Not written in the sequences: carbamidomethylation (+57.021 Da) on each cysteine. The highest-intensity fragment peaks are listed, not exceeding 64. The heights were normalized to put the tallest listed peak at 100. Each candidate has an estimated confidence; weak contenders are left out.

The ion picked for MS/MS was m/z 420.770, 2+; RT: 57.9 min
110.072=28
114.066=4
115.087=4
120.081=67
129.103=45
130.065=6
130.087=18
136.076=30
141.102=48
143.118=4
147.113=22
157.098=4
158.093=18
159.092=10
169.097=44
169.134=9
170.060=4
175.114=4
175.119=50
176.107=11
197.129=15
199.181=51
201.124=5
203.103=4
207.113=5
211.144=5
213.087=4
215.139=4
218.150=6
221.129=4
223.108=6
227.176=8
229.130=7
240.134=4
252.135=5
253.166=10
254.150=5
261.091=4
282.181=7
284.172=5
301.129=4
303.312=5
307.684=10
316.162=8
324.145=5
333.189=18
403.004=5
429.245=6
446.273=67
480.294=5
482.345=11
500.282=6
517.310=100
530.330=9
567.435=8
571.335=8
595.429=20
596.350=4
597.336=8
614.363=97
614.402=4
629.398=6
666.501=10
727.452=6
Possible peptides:
- LLPALSAR - 99%
Calculated mass: 839.5229 Da
Share of listed intensity explained: 56%
Bonds covered: 6 of 7
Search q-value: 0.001
Source protein: Dynein axonemal assembly factor 5 (Dnaaf5, B9EJR8)
Protein positions: 115-122
Observed mass: 839.525 Da
Order taken from the database: S6-A7
Ion assignments:
m/z 517.31: y5
m/z 614.36: y6
m/z 446.27: y4
m/z 199.18: a2
m/z 175.12: y1
m/z 141.10: internal-PA-28
m/z 169.10: internal-PA
m/z 158.09: y1-17
m/z 333.19: y3
m/z 307.68: y6(2+)
m/z 316.16: y3-17
m/z 597.34: y6-17
m/z 227.18: b2
m/z 282.18: internal-LPA
m/z 229.13: y2-17
m/z 727.45: y7
m/z 500.28: y5-17
m/z 429.25: y4-17
m/z 201.12: internal-LS
m/z 211.14: internal-LP
m/z 596.35: y6-18

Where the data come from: Source organism: Mus musculus. Recorded for this sample: strain: C57BL/6J; material: isolated lung alveolar type 2 cells; genotype: wild type (WT/CreERT). Protein digestion was performed with trypsin. Fragment spectra were generated by HCD and measured on Q Exactive HF.